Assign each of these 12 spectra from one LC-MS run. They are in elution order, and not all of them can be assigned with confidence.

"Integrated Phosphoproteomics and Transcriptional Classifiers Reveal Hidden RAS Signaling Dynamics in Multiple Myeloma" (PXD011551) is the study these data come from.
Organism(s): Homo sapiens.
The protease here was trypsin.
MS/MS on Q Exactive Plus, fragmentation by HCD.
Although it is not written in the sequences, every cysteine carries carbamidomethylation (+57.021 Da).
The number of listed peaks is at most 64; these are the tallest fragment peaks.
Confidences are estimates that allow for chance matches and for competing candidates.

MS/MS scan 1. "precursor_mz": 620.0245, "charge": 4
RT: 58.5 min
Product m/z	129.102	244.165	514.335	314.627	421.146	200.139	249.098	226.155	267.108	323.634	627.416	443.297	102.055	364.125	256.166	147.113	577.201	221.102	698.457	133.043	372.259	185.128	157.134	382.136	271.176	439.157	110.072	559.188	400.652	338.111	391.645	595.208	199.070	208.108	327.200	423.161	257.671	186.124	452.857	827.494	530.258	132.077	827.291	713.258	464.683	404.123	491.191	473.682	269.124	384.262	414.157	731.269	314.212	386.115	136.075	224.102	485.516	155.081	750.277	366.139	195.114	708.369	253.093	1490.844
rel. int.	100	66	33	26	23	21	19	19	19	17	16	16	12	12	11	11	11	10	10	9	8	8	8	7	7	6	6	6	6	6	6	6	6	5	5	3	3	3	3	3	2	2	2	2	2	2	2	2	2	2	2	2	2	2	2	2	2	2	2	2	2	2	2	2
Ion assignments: 147.113 (y1 +K); 244.165 (y2 +P); 372.259 (y3 +K); 443.297 (y4 +A); 514.335 (y5 +A); 257.671 (y5++); 627.416 (y6 +L); 314.212 (y6++); 698.457 (y7 +A); 827.494 (y8 +E); 708.369 (y13++); 267.108 (b2 +EH); 382.136 (b3 +D); 439.157 (b4 +G); 129.102 (y1-H2O); 226.155 (y2-H2O); 249.098 (b2-H2O); 364.125 (b3-H2O); 421.146 (b4-H2O); 595.208 (b6-H3PO4); 102.055 (a1); 155.081 (int(PG)); 157.134 (int(AL-CO)); 185.128 (int(AL)); 186.124 (int(GK)); 200.139 (int(AK)); 253.093 (int(HD)); 256.166 (int(ALA)); 269.124 (int(PGN)); 271.176 (int(AAK)); 327.200 (int(ALAA)); 384.262 (int(LAAK)); 386.115 (int(ENC-H2O)); 404.123 (int(ENC)); 110.072 (H immonium); 133.043 (C(cam) immonium)
ID: EHDGSS(+79.97)PGNTGKENCEALAAKPK
Match confidence: fair
Other possibilities: EHDGS(+79.97)SPGNTGKENCEALAAKPK (speculative); EHDGSSPGNT(+79.97)GKENCEALAAKPK (speculative)

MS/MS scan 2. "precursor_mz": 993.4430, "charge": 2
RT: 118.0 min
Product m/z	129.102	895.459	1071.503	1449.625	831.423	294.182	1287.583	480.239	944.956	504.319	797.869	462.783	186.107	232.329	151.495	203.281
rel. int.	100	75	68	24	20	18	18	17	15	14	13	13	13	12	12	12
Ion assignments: 294.182 (y2 +FK); 480.239 (y4 +GE); 504.319 (b4); 129.102 (y1-H2O); 797.869 (b14-H3PO4++)
ID: KVIYS(+79.97)QPS(+79.97)ARSEGEFK
Match confidence: speculative
Other possibilities: KVIYS(+79.97)QPSARS(+79.97)EGEFK (speculative); KVIYSQPS(+79.97)ARS(+79.97)EGEFK (speculative)

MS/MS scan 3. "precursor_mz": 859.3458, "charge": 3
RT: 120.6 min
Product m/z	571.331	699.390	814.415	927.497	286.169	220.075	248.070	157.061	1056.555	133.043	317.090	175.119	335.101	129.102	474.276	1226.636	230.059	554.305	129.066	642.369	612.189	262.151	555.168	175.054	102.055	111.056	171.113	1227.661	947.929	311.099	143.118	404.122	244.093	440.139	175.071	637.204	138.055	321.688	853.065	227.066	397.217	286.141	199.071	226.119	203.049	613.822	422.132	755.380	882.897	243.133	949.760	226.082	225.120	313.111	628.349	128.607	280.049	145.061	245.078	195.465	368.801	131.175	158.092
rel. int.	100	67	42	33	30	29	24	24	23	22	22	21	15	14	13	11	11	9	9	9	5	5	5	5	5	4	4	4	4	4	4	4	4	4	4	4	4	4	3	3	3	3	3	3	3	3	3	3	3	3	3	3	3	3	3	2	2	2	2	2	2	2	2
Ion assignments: 175.119 (y1 +R); 474.276 (y5); 571.331 (y6 +P); 286.169 (y6++); 642.369 (y7 +A); 321.688 (y7++); 699.390 (y8 +G); 814.415 (y9 +D); 927.497 (y10 +L); 1056.555 (y11 +E); 1226.636 (y13 +GL); 613.822 (y13++); 248.070 (b2 +CS); 335.101 (b3 +S); 422.132 (b4 +S); 158.092 (y1-NH3); 554.305 (y6-NH3); 230.059 (b2-H2O); 317.090 (b3-H2O); 404.122 (b4-H2O); 133.043 (a1); 220.075 (a2); 129.066 (int(GA)); 143.118 (int(GL-CO)); 145.061 (int(SG)); 157.061 (int(SS-H2O)); 171.113 (int(GL)); 175.071 (int(SS)); 226.119 (int(GAP)); 227.066 (int(DE-H2O)); 243.133 (int(LE)); 244.093 (int(DGA)); 245.078 (int(DE)); 286.141 (int(DGL)); 397.217 (int(PGGGK)); 102.055 (E immonium)
ID: CSSSSGGGS(+79.97)SGDEDGLELDGAPGGGKR
Match confidence: speculative
Other possibilities: CSSSSGGGSS(+79.97)GDEDGLELDGAPGGGKR (speculative); CSSSS(+79.97)GGGSSGDEDGLELDGAPGGGKR (speculative)

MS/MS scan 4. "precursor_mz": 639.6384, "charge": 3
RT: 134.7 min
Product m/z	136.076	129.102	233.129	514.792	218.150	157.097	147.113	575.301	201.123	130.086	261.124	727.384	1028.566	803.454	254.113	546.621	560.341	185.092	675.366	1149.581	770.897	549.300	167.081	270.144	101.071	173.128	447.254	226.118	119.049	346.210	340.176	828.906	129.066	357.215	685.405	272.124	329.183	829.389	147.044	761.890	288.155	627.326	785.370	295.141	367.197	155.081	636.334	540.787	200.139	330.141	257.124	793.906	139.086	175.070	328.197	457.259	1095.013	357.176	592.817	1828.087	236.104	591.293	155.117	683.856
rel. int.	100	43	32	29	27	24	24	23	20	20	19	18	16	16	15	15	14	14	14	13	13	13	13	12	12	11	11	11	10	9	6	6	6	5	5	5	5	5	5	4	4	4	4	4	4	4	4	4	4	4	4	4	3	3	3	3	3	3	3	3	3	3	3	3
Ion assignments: 147.113 (y1 +K); 218.150 (y2 +A); 346.210 (y3 +Q); 447.254 (y4 +T); 560.341 (y5 +L); 675.366 (y6 +D); 803.454 (y7 +K); 1028.566 (y9 +PQ); 514.792 (y9++); 785.370 (y14++); 828.906 (y15++ +S); 261.124 (b2 +YP); 129.102 (y1-H2O); 130.086 (y1-NH3); 200.139 (y2-H2O); 201.123 (y2-NH3); 328.197 (y3-H2O); 329.183 (y3-NH3); 457.259 (y8-H2O++); 549.300 (y10-H3PO4++); 592.817 (y11-H3PO4++); 636.334 (y12-H3PO4++); 330.141 (b3-H2O); 233.129 (a2); 157.097 (int(PS-CO)); 167.081 (int(PS-H2O)); 175.070 (int(SS)); 185.092 (int(PS)); 226.118 (int(PQ)); 254.113 (int(PSS-H2O)); 270.144 (int(SSI-H2O)); 272.124 (int(PSS)); 288.155 (int(SSI)); 357.215 (int(KDL)); 101.071 (Q immonium); 136.076 (Y immonium)
ID: YPSSISSS(+79.97)PQKDLTQAK
Match confidence: good
Formula: C79H130N21O32P
Bonds covered: 10 of 16

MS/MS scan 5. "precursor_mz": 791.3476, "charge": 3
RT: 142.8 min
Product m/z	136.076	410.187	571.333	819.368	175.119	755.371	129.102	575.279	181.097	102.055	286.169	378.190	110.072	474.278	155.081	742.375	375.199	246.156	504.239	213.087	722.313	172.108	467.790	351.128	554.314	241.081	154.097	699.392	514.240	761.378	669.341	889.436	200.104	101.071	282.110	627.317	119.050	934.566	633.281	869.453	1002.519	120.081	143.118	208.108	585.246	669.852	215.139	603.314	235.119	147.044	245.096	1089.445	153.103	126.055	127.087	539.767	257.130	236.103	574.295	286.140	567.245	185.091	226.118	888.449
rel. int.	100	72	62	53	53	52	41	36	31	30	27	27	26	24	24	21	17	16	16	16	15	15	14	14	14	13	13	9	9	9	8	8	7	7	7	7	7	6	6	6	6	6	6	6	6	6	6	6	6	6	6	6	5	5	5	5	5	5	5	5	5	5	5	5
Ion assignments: 175.119 (y1 +R); 375.199 (y3 +AE); 504.239 (y4 +E); 575.279 (y5 +A); 722.313 (y6 +M(+15.99)); 819.368 (y7 +P); 410.187 (y7++); 200.104 (b2 +QA); 755.371 (y7-CH4SO); 378.190 (y7-CH4SO++); 514.240 (b5-NH3); 257.130 (b5-H2O++); 869.453 (b8-NH3); 101.071 (a1); 172.108 (a2); 574.295 (int(PPHIE)); 102.055 (E immonium); 110.072 (H immonium)
ID: QAPPHIELSNSS(+79.97)PDPM(+15.99)AEAER
Match confidence: tentative
Other possibilities: QAPPHIELS(+79.97)NSSPDPM(+15.99)AEAER (speculative); QAPPHIELSNS(+79.97)SPDPM(+15.99)AEAER (speculative)

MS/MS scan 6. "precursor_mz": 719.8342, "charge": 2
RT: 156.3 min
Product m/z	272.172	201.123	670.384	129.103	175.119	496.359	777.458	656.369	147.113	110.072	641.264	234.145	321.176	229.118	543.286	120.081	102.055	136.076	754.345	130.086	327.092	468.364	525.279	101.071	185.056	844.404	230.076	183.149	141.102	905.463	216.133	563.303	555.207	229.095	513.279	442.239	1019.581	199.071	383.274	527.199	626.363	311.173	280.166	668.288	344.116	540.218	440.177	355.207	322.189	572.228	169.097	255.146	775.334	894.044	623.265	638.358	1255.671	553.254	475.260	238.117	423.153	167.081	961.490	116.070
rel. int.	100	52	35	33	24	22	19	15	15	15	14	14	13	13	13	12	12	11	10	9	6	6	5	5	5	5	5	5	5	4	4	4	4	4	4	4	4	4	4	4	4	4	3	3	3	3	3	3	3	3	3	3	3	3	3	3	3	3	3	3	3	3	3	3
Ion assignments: 175.119 (y1 +R); 272.172 (y2 +P); 540.218 (y4 +ST(+79.97)); 641.264 (y5 +T); 754.345 (y6 +I); 229.118 (b2 +DI); 572.228 (b5 +DNN); 255.146 (y2-NH3); 355.207 (y3-H3PO4); 442.239 (y4-H3PO4); 543.286 (y5-H3PO4); 656.369 (y6-H3PO4); 440.177 (b4-H2O); 555.207 (b5-NH3); 668.288 (b6-NH3); 201.123 (a2); 229.095 (int(NN)); 230.076 (int(DN))
ID: DIDNNLITST(+79.97)PR
Match confidence: good
Formula: C56H96N17O25P
Bonds covered: 7 of 11

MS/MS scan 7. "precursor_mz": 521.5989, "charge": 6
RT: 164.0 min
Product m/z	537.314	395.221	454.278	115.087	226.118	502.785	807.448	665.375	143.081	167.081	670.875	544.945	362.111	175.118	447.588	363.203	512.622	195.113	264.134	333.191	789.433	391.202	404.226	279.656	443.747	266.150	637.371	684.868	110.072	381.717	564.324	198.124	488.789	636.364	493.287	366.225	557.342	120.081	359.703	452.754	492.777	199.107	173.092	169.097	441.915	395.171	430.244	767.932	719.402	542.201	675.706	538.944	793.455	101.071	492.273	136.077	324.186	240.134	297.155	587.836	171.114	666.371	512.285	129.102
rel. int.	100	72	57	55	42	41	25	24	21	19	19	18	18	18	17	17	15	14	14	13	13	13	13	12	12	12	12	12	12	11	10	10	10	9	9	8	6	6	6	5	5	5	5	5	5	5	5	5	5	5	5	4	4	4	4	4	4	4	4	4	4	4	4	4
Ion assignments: 175.118 (y1 +R); 557.342 (y5); 454.278 (y8++ +PPR); 391.202 (y10+++ +PS(+79.97)); 143.081 (b2 +AA); 807.448 (b9); 404.226 (b9++); 452.754 (b10++ +P); 488.789 (y9-H3PO4++); 537.314 (y10-H3PO4++); 587.836 (y11-H3PO4++); 636.364 (y12-H3PO4++); 226.118 (b3-H2O); 297.155 (b4-H2O); 359.703 (b8-H2O++); 789.433 (b9-H2O); 395.221 (b9-H2O++); 443.747 (b10-H2O++); 492.273 (b11-H2O++); 115.087 (a2); 169.097 (int(PA)); 171.114 (int(PT-CO)); 173.092 (int(AT)); 195.113 (int(PP)); 199.107 (int(PT)); 266.150 (int(PPA)); 362.111 (int(PPS(+79.97))); 363.203 (int(PPAP)); 101.071 (Q immonium)
ID: AATAARPPAPPPAPQPPS(+79.97)PTPS(+79.97)PPRPTLAR
Match confidence: fair
Other possibilities: AAT(+79.97)AARPPAPPPAPQPPSPTPS(+79.97)PPRPTLAR (speculative)

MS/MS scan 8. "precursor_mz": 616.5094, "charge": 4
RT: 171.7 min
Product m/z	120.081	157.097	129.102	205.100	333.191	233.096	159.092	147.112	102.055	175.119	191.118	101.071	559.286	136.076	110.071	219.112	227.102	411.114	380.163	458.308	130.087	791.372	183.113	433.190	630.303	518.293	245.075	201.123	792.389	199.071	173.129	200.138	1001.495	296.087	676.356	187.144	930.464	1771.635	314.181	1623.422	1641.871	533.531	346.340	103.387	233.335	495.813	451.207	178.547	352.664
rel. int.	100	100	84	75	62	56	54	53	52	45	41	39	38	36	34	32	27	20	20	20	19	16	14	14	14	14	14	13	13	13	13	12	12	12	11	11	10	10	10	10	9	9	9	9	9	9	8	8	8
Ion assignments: 147.112 (y1 +K); 333.191 (y2 +W); 559.286 (y4 +PE); 930.464 (y7 +KNE); 1001.495 (y8 +A); 630.303 (y10++ +EE); 233.096 (b2 +TM); 380.163 (b3 +F); 451.207 (b4 +A); 129.102 (y1-H2O); 130.087 (y1-NH3); 433.190 (b4-H2O); 205.100 (a2); 191.118 (int(FA-CO)); 200.138 (int(AK)); 219.112 (int(FA)); 227.102 (int(EP)); 245.075 (int(DE)); 314.181 (int(AKN)); 101.071 (Q immonium); 102.055 (E immonium); 120.081 (F immonium); 159.092 (W immonium)
ID: TMFAQVES(+79.97)DDEEAKNEPEWK
Match confidence: good
Formula: C102H152N25O42PS
Bonds covered: 9 of 19

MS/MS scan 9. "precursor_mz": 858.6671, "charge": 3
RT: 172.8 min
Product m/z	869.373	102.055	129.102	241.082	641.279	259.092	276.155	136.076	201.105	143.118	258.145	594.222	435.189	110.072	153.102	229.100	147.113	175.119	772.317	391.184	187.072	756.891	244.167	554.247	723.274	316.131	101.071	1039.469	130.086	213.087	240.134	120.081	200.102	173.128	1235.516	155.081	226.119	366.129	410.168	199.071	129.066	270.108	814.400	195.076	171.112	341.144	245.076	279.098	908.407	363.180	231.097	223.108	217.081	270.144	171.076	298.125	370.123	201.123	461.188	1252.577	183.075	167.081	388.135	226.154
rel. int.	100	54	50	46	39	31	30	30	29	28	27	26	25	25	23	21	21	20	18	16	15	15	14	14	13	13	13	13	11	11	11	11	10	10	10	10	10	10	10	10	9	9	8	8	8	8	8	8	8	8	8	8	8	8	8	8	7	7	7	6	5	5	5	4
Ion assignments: 147.113 (y1 +K); 276.155 (y2 +E); 391.184 (y3 +D); 554.247 (y4 +Y); 641.279 (y5 +S); 772.317 (y6 +M); 869.373 (y7 +P); 435.189 (y7++); 1039.469 (y9 +GL); 200.102 (b2 +QA); 129.102 (y1-H2O); 130.086 (y1-NH3); 258.145 (y2-H2O); 183.075 (b2-NH3); 270.108 (b3-NH3); 341.144 (b4-NH3); 101.071 (a1); 298.125 (int(PMS-H2O)); 316.131 (int(PMS)); 366.129 (int(YDS)); 370.123 (int(EEE-H2O)); 388.135 (int(EEE)); 594.222 (int(PMSYD)); 102.055 (E immonium); 136.076 (Y immonium)
ID: QASAS(+79.97)YDSEEEEEGLPMSYDEK
Match confidence: tentative
Other possibilities: QASASYDS(+79.97)EEEEEGLPMSYDEK (speculative); QASASY(+79.97)DSEEEEEGLPMSYDEK (speculative)

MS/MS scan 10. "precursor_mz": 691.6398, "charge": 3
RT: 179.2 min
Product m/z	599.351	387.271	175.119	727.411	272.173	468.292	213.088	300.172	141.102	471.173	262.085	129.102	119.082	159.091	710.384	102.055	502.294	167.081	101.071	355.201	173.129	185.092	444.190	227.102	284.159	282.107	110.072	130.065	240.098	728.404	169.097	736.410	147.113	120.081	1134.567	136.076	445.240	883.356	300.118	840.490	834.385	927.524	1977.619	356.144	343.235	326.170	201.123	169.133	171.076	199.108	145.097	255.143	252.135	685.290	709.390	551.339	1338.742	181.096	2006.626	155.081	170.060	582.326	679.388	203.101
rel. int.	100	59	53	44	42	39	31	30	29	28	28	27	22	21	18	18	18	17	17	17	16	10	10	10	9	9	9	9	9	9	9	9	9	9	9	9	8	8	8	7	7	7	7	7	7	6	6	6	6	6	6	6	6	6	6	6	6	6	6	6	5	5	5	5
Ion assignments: 175.119 (y1 +R); 387.271 (y3 +LV); 502.294 (y4 +D); 599.351 (y5 +P); 727.411 (y6 +Q); 840.490 (y7 +L); 927.524 (y8 +S); 262.085 (b2 +TC); 582.326 (y5-NH3); 710.384 (y6-NH3); 355.201 (y6-H2O++); 444.190 (b4-H3PO4); 685.290 (b7-H3PO4); 326.170 (int(PDL)); 101.071 (Q immonium); 102.055 (E immonium)
ID: TCLS(+79.97)PGSSEM(+15.99)SLQPDLVR
Match confidence: fair
Other possibilities: TCLSPGS(+79.97)SEM(+15.99)SLQPDLVR (speculative); TCLSPGSS(+79.97)EM(+15.99)SLQPDLVR (speculative)

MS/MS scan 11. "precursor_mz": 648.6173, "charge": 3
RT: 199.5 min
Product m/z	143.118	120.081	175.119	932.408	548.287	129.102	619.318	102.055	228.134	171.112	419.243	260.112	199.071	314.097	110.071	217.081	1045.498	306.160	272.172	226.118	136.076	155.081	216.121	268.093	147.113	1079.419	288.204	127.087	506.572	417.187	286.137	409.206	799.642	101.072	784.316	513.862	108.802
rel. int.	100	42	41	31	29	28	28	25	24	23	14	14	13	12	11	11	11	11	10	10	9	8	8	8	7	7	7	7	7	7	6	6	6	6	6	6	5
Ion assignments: 175.119 (y1 +R); 306.160 (y2 +M); 419.243 (y3 +L); 548.287 (y4 +E); 619.318 (y5 +A); 171.112 (b2 +GI); 228.134 (b3 +G); 932.408 (y8-H3PO4); 1045.498 (y9-H3PO4); 143.118 (a2); 199.071 (int(ES-H2O)); 217.081 (int(ES)); 286.137 (int(GLD)); 102.055 (E immonium)
ID: GIGLDESELDS(+79.97)EAELMR
Match confidence: firm
Formula: C76H127N20O35PS
Bonds covered: 7 of 16

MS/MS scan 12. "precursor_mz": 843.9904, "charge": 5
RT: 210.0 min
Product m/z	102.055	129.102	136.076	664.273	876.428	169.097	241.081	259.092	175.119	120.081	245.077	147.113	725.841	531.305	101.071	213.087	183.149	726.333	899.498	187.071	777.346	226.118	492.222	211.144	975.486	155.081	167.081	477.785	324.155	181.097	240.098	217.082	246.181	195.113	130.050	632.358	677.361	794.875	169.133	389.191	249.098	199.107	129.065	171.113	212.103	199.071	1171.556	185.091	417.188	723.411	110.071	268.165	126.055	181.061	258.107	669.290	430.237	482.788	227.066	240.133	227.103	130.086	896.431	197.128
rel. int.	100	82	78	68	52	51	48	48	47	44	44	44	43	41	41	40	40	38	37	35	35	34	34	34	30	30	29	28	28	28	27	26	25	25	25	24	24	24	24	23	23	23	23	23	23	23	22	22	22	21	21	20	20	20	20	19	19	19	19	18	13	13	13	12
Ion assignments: 147.113 (y1 +K); 246.181 (y2 +V); 531.305 (y5 +GVE); 632.358 (y6 +T); 876.428 (y8 +DE); 975.486 (y9 +V); 430.237 (b8++); 129.102 (y1-H2O); 130.086 (y1-NH3); 101.071 (Q immonium); 102.055 (E immonium); 120.081 (F immonium)
ID: FKVQGEAVS(+79.97)NIQENTQTPTVQEESEEEEVDETGVEVK
Match confidence: tentative
Other possibilities: FKVQGEAVSNIQENTQT(+79.97)PTVQEESEEEEVDETGVEVK (speculative)